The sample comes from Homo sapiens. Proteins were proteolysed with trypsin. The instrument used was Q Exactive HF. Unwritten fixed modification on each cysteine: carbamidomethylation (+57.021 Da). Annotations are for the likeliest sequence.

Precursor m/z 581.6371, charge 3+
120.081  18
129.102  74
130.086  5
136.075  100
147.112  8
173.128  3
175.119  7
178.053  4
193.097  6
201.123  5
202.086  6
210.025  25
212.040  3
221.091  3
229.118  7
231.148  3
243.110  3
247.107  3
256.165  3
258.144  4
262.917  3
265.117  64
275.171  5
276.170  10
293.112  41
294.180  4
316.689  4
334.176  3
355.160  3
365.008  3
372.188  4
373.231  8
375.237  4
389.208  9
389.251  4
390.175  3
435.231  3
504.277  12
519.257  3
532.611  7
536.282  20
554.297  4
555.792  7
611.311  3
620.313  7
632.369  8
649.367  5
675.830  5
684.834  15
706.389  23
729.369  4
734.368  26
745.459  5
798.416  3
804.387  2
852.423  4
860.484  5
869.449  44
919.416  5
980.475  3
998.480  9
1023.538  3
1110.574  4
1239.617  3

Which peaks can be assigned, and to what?
ion	m/z
y1 +R	175.119
y3 +TL	389.251
y5 +KD	632.369
y5++	316.689
y6 +L	745.459
y6++	373.231
y7 +D	860.484
y8 +Y	1023.538
y9 +S	1110.574
y9++	555.792
y11++ +EE	684.834
y12++ +V	734.368
y13++ +K	798.416
y13+++	532.611
b2 +FK	276.170
b3 +V	375.237
b4 +E	504.277
b10	1239.617
b10++	620.313
y11-H2O++	675.830
b10-H2O++	611.311
imm(F)	120.081
imm(Y)	136.075

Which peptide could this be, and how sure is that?
FKVEESYDLKDTLR
Certainty: high